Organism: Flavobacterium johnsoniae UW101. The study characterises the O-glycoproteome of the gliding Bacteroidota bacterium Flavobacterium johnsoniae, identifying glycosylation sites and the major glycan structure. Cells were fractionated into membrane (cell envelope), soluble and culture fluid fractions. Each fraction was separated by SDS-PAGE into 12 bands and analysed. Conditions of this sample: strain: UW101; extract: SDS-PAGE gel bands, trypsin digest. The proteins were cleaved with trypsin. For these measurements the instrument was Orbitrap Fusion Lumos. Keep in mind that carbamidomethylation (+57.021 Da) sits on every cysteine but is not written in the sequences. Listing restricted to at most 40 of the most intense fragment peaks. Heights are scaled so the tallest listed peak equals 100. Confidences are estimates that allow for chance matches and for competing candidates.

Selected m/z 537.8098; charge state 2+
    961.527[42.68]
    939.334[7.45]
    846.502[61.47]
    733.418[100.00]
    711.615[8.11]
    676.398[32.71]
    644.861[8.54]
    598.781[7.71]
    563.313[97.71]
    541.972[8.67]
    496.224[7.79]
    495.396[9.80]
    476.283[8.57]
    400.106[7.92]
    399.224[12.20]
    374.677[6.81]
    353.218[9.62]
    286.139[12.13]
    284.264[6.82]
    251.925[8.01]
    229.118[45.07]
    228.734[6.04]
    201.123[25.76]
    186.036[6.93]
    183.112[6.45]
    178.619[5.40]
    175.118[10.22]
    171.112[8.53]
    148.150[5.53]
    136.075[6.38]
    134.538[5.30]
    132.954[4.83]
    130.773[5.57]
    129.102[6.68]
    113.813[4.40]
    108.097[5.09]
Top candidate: IDLGISSLTR, almost certain, 99%
Modifications: none; Calculated mass: 1073.6081 Da; Precursor error: -2.8 ppm; Intensity explained: 73%; Cleavages seen: 7 of 9; Taxon: Flavobacterium johnsoniae; Residues the ladder does not order: S7-T9
Marked peaks:
175.118	y1+
476.283	y4+
563.313	y5+
676.398	y6+
733.418	y7+
846.502	y8+
961.527	y9+
229.118	b2+
399.224	b4+
201.123	a2+
171.112	internal-LG
286.139	internal-DLG